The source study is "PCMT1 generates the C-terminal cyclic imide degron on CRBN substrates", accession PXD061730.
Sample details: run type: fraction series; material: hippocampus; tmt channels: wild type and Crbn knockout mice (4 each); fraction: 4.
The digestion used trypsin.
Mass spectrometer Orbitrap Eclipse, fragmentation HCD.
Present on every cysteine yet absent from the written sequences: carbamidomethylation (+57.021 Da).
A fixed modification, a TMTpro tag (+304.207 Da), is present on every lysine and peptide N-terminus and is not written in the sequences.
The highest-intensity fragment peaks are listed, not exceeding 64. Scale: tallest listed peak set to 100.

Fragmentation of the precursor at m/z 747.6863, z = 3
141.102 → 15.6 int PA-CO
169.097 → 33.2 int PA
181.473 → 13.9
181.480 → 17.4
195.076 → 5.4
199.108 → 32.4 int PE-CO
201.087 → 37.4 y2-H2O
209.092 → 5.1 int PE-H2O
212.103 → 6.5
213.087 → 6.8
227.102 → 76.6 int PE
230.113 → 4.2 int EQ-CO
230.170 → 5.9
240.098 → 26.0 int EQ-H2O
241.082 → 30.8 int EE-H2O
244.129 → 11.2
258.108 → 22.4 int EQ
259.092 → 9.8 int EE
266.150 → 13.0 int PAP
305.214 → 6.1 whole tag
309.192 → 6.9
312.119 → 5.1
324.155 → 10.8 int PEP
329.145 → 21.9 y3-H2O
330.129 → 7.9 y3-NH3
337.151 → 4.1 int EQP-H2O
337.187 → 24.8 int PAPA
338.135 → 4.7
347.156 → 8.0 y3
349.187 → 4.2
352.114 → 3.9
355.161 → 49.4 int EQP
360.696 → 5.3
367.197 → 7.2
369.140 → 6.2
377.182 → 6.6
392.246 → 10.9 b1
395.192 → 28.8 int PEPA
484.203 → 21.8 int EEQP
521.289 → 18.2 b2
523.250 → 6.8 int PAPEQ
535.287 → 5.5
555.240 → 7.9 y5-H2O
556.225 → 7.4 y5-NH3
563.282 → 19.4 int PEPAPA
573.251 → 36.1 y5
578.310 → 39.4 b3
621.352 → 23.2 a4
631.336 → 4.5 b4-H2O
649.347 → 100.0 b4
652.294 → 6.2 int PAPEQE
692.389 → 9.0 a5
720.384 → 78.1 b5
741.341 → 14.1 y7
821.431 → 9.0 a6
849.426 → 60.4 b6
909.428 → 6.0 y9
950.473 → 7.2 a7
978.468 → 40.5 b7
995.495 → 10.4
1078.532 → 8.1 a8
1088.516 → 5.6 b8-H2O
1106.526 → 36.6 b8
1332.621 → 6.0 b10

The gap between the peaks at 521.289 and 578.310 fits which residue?
It works out to 57.021, which fits glycine (G) (residue mass 57.021).

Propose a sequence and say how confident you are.
SEGAAEEQPEPAPAPEQEA [0.99]

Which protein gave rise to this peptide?
Brain acid soluble protein 1 (Basp1, Q91XV3, Mus musculus), residues 92 to 110.

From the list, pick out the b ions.
b1, b2, b3, b4, b5, b6, b7, b8 and b10.

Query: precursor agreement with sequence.
-1.5 ppm, based on a calculated m/z of 747.6875.

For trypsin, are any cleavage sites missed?
The peptide contains none.